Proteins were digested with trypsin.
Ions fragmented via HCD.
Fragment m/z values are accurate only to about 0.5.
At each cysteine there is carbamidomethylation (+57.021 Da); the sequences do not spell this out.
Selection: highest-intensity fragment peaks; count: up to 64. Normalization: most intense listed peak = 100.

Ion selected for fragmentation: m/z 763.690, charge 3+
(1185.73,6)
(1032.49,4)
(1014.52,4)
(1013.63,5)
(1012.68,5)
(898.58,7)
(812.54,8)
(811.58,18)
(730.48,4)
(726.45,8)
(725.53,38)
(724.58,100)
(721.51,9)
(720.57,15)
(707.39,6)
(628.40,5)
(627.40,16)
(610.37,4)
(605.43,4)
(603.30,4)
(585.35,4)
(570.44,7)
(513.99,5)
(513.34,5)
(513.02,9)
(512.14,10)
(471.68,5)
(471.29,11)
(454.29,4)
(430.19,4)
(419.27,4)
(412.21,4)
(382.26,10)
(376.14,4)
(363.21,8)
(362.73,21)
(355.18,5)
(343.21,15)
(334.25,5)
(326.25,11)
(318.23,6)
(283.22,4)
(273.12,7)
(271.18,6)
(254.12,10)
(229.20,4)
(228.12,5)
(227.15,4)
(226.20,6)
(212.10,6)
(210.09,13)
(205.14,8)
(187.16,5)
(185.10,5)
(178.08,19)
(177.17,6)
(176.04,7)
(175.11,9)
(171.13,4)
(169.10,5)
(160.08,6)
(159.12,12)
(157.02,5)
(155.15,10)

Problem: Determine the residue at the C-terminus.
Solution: Arginine, written R.

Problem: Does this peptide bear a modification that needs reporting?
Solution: None to report.

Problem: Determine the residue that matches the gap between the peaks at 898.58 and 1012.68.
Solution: The peaks are 114.10 apart, matching asparagine (N) with residue mass 114.04.

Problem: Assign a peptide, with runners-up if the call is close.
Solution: IGFEWNEDGAGTNSSPGVQPAR 0.99

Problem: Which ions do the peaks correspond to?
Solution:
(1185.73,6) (n/a)
(1032.49,4) (n/a)
(1014.52,4) (n/a)
(1013.63,5) (n/a)
(1012.68,5) (y10)
(898.58,7) (y9)
(812.54,8) (y8 iso1)
(811.58,18) (y8)
(730.48,4) (n/a)
(726.45,8) (n/a)
(725.53,38) (y7 iso1)
(724.58,100) (y7)
(721.51,9) (n/a)
(720.57,15) (n/a)
(707.39,6) (n/a)
(628.40,5) (y6 iso1)
(627.40,16) (y6)
(610.37,4) (y6-17)
(605.43,4) (n/a)
(603.30,4) (n/a)
(585.35,4) (n/a)
(570.44,7) (y5)
(513.99,5) (n/a)
(513.34,5) (n/a)
(513.02,9) (n/a)
(512.14,10) (n/a)
(471.68,5) (n/a)
(471.29,11) (y4)
(454.29,4) (y4-17)
(430.19,4) (n/a)
(419.27,4) (a4)
(412.21,4) (n/a)
(382.26,10) (n/a)
(376.14,4) (n/a)
(363.21,8) (n/a)
(362.73,21) (y7^2+)
(355.18,5) (n/a)
(343.21,15) (y3)
(334.25,5) (n/a)
(326.25,11) (y3-17)
(318.23,6) (b3)
(283.22,4) (n/a)
(273.12,7) (n/a)
(271.18,6) (n/a)
(254.12,10) (n/a)
(229.20,4) (n/a)
(228.12,5) (n/a)
(227.15,4) (n/a)
(226.20,6) (n/a)
(212.10,6) (n/a)
(210.09,13) (n/a)
(205.14,8) (n/a)
(187.16,5) (n/a)
(185.10,5) (n/a)
(178.08,19) (n/a)
(177.17,6) (n/a)
(176.04,7) (n/a)
(175.11,9) (y1)
(171.13,4) (b2)
(169.10,5) (n/a)
(160.08,6) (n/a)
(159.12,12) (imm(W))
(157.02,5) (n/a)
(155.15,10) (n/a)